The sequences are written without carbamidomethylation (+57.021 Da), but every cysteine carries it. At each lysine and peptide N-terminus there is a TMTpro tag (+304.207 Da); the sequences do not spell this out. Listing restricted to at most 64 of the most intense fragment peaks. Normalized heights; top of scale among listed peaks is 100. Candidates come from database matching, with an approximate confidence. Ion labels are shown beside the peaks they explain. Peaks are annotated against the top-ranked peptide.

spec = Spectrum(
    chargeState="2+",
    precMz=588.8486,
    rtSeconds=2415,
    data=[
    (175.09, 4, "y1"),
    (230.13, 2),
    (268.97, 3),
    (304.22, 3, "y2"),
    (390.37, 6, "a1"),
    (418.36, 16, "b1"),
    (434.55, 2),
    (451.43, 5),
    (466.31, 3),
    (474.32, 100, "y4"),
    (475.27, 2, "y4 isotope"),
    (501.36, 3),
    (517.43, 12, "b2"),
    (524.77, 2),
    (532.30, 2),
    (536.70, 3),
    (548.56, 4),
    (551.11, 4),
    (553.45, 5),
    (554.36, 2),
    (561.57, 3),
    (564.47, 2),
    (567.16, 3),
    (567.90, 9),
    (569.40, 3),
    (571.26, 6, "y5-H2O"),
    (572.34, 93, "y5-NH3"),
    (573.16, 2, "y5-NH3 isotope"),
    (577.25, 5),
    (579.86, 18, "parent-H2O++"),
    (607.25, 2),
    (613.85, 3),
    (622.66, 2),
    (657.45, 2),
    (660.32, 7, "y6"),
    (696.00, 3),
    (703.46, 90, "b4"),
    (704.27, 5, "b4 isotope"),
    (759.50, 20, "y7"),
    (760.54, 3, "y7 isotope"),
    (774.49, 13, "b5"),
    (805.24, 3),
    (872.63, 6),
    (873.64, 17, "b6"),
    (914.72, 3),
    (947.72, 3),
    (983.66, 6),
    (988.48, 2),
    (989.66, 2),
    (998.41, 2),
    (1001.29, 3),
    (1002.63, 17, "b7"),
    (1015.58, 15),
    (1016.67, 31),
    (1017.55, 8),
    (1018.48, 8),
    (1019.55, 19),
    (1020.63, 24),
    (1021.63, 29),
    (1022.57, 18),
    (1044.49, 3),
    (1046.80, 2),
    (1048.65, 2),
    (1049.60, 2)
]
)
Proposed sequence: LVADAVER
Estimated probability: 0.98
PTMs: only the fixed ones
Formula: C45[13C]7H90N12[15N]2O16
Calculated monoisotopic mass: 1175.6835 Da
Mass error: -0.7 ppm
Matched intensity: 62%
Bonds covered: 6 of 7
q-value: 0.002
From protein: Kelch-like protein 11 (KLHL11, Q9NVR0)
Taxon: Homo sapiens
Neutral mass: 1175.683 Da
Order not fixed by the main ion series: A3-D4

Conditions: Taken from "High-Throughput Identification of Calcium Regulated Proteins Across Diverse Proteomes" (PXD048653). organism=Homo sapiens. The sample: strain: HEK293T; material: cell lysate, soluble fraction after heating; treatment: thermal gradient 42-62 °C (PISA); fraction: 2. Digestion: trypsin. Tandem mass spectra were obtained on Orbitrap Eclipse by means of CID fragmentation. The fragment scans are low resolution (about ±0.5 m/z).